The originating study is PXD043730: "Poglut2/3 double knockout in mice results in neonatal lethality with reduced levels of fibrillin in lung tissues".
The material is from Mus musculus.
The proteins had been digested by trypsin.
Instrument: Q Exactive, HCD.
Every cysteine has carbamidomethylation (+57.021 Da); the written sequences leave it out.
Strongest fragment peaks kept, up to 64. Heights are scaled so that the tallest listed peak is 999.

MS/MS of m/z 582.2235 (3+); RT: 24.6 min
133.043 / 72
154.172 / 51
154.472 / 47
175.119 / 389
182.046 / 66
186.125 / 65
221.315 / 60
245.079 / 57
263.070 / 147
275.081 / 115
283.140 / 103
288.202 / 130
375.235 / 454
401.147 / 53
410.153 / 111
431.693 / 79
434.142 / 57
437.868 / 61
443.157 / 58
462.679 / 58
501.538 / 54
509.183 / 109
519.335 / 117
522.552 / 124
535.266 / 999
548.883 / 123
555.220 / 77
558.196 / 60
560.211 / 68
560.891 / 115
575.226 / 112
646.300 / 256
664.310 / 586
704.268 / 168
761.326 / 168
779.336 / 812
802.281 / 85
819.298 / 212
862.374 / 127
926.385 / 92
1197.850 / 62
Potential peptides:
1. DGKNCEDM[+15.9949]DECSIR (prob. 99%)
Chemical formula: C64H105N21O30S3; Share of listed intensity explained: 79%; Backbone bonds with an ion: 9 of 13; Protein's organism: Mus musculus; Observed mass: 1743.649 Da; Order not shown by the fragments: D1-C5
Fragment ions:
| m/z | ion |
|---|---|
| 175.119 | y1 |
| 288.202 | y2 |
| 375.235 | y3 |
| 535.266 | y4 |
| 664.310 | y5 |
| 779.336 | y6 |
| 575.226 | b5 |
| 704.268 | b6 |
| 819.298 | b7 |
| 410.153 | b7++ |
| 646.300 | y5-H2O |
| 761.326 | y6-H2O |
| 862.374 | y7-CH4SO |
| 283.140 | b3-H2O |
| 558.196 | b5-NH3 |
| 401.147 | b7-H2O++ |
| 560.891 | precursor-CH4SO+++ |
| 186.125 | internal GK |
| 245.079 | internal ED |
| 263.070 | internal DM[+15.9949] |
| 275.081 | internal NC |
| 133.043 | immonium C(cam) |